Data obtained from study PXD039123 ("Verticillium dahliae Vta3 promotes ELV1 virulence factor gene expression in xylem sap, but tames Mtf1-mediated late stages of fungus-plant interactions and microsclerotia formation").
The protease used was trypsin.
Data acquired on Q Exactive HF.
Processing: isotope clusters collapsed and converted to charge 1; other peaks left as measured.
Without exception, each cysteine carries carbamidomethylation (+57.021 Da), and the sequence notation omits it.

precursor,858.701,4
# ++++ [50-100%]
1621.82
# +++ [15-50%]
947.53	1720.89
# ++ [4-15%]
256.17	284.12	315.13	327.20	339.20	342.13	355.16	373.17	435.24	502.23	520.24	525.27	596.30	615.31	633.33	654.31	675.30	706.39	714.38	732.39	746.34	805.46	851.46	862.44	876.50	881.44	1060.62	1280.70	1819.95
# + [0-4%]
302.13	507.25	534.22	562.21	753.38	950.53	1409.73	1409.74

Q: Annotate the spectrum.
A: y15 (1621.82) | y16 (1720.89) | y9 (947.53) | y8 (876.50) | y6 (706.39) | internal-PIQ (339.20) | b5-H2O (502.23) | internal-GVV (256.17) | b4-H2O (355.16) | y17 (1819.95) | y10 (1060.62) | b5 (520.24) | b6 (633.33) | b6-H2O (615.31) | y7 (805.46) | internal-PIQGE (525.27) | b7 (732.39) | b3-H2O (284.12) | b7-H2O (714.38) | internal-PDE (342.13) | b4 (373.17) | y12 (1280.70) | internal-QGE (315.13) | internal-AGVV (327.20) | y3 (435.24) | internal-PIQGEA (596.30) | internal-PDEGYL (675.30) | b3 (302.13) | y13 (1409.74)

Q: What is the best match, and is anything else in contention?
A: ETAAFIVEPIQGEAGVVVPDEGYLAAVSALCKK
Confidence in the match: very strong, 99%
Not ruled out: none in contention

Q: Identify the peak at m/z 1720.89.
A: m/z 1720.89 is assigned as y16, that is, the last 16 residues (VPDEGYLAAVSALCKK), charge 1+.